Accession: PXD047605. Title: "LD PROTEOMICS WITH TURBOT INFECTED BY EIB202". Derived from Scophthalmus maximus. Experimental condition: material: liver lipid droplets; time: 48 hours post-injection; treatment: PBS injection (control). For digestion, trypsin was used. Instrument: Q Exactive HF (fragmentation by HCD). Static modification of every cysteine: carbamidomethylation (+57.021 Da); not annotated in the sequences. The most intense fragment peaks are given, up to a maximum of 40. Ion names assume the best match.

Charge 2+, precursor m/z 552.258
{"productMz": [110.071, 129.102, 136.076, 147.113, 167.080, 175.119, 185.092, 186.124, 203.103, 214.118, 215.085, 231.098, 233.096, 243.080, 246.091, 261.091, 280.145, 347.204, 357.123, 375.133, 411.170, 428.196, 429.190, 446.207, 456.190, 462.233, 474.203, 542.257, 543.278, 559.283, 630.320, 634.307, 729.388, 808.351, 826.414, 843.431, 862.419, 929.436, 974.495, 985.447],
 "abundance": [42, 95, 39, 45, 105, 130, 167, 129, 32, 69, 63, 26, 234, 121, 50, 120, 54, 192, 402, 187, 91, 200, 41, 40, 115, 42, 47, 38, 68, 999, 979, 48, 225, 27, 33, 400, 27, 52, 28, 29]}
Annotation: y1 175.12, y3 347.20, y4 462.23, y5 559.28, y5^2 280.15, y6 630.32, y7 729.39, y8 843.43, b2 261.09, b3 375.13, b4 474.20, y5-NH3 542.26, b2-H2O 243.08, b3-H2O 357.12, b4-H2O 456.19, a2 233.10, a4 446.21, internal NV-CO 186.12, internal NV 214.12, internal MN 246.09
Proposed peptide: EMNVAPDATR, probability 90%
Monoisotopic mass: 1102.5077 Da
Explained intensity: 78%
Cleavages seen: 7 of 9
Order not shown by the fragments: E1-M2, A8-T9